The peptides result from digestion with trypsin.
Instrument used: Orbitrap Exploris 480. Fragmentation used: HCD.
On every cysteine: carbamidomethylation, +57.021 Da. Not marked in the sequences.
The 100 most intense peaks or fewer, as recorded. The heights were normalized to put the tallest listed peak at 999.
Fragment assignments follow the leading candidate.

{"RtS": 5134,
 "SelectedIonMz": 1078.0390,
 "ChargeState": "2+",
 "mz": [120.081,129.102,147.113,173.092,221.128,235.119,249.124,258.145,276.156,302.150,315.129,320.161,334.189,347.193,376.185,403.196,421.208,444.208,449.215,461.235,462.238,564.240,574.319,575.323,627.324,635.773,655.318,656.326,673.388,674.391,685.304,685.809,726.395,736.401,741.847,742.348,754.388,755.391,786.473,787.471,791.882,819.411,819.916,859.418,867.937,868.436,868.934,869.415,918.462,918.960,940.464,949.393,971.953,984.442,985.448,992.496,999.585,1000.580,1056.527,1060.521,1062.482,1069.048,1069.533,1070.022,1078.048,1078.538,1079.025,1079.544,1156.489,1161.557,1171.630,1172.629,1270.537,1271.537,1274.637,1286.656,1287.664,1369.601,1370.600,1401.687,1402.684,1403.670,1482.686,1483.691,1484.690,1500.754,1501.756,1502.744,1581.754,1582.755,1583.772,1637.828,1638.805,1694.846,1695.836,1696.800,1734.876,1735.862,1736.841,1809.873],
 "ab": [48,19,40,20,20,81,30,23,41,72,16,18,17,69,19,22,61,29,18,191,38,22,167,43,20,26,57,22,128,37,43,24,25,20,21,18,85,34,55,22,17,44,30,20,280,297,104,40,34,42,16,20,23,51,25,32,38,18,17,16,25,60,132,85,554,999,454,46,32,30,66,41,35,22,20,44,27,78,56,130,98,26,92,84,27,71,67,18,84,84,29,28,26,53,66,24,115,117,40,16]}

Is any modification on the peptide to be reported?
No, none to report.

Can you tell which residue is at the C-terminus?
Residue: lysine (K).

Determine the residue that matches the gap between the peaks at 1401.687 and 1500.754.
Gap 99.067: valine (V), residue mass 99.068.

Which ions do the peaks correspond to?
y1 +K at 147.113, y2 +E at 276.156, y3 +A at 347.193, y4 +N at 461.235, y5 +I at 574.319, y6 +V at 673.388, y7 +I at 786.473, y9 +NV at 999.585, y11 +GD at 1171.630, y12 +D at 1286.656, y13 +D at 1401.687, y14 +V at 1500.754, y15 +H at 1637.828, y15 2+ at 819.411, y16 +P at 1734.876, y16 2+ at 867.937, y17 2+ +T at 918.462, b2 +AT at 173.092, b3 +F at 320.161, b4 +T at 421.208, b6 +PH at 655.318, b7 +V at 754.388, b8 +D at 869.415, b9 +D at 984.442, b11 +GD at 1156.489, b12 +N at 1270.537, b12 2+ at 635.773, b13 +V at 1369.601, b13 2+ at 685.304, b14 +I at 1482.686, b14 2+ at 741.847, b15 +V at 1581.754, b16 +I at 1694.846, b18 2+ +NA at 940.464, y1-H2O at 129.102, y2-H2O at 258.145, y4-NH3 at 444.208, y16-NH3 2+ at 859.418, b3-H2O at 302.150, b4-H2O at 403.196, a6 at 627.324, a7 at 726.395, p-NH3 2+ at 1069.533, TF-CO internal at 221.128, PH internal at 235.119, TF internal at 249.124, NAE internal at 315.129, PHV internal at 334.189, PHVD internal at 449.215, PHVDD internal at 564.240, imm F at 120.081, y4 isotope at 462.238, y5 isotope at 575.323, b6 isotope at 656.326, y6 isotope at 674.391, b13 2+ isotope at 685.809, b14 2+ isotope at 742.348, b7 isotope at 755.391, y7 isotope at 787.471, y15 2+ isotope at 819.916, y16 2+ isotope at 868.436, y16 2+ 2nd isotope at 868.934, y17 2+ isotope at 918.960, b9 isotope at 985.448, y9 isotope at 1000.580, y11 isotope at 1172.629, b12 isotope at 1271.537, y12 isotope at 1287.664, b13 isotope at 1370.600, y13 isotope at 1402.684, b14 isotope at 1483.691, b14 2nd isotope at 1484.690, y14 isotope at 1501.756, b15 isotope at 1582.755, b15 2nd isotope at 1583.772, b16 isotope at 1695.836

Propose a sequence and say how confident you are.
ATFTPHVDDGDNVIVINAEK, 99%

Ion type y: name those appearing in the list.
y1, y2, y3, y4, y5, y6, y7, y9, y11, y12, y13, y14, y15, y16 and y17.

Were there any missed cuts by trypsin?
No.

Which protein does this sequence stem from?
Large ribosomal subunit protein uL13 (rplM, Q1MIP2, Rhizobium johnstonii), residues 42 to 61; it is shared, with other genes numbering 1.